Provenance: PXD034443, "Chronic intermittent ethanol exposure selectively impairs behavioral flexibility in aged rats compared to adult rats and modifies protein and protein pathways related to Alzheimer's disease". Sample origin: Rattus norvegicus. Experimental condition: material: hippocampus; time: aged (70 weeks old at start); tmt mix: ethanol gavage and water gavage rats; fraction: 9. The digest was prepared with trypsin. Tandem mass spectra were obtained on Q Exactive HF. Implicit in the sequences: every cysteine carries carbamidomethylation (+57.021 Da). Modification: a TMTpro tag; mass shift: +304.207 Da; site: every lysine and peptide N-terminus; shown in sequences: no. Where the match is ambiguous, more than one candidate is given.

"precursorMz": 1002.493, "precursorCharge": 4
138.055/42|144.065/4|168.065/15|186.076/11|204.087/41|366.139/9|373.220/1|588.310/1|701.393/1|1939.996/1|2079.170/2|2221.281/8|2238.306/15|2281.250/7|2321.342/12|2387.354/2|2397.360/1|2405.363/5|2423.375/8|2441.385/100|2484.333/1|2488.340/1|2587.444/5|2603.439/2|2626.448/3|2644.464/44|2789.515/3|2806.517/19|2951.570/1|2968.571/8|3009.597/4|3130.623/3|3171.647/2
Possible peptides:
1) GKAN(HexNAc4Hex5Fuc1)STGTLVITNPTR - 0.90
Calculated mass: 4005.9384 Da
Protein match: Contactin-1 (Cntn1, Q63198)
Residues: 491-506
Protein's organism: Rattus norvegicus
Precursor neutral mass: 4005.943 Da
Annotation:
| m/z | ion |
|---|---|
| 2441.385 | Y1 |
| 2644.464 | Y2 |
| 138.055 | HexNAc fragment oxonium |
| 204.087 | HexNAc oxonium |
| 2806.517 | Y3 |
| 168.065 | HexNAc-2H2O oxonium |
| 2238.306 | Y0 |
| 186.076 | HexNAc-H2O oxonium |
| 366.139 | HexHexNAc oxonium |
| 2968.571 | Y4 |
| 2587.444 | Y1+Fuc |
| 144.065 | HexNAc fragment oxonium |
| 3130.623 | Y5 |
| 701.393 | y6 |
| 588.310 | y5 |
| 373.220 | y3 |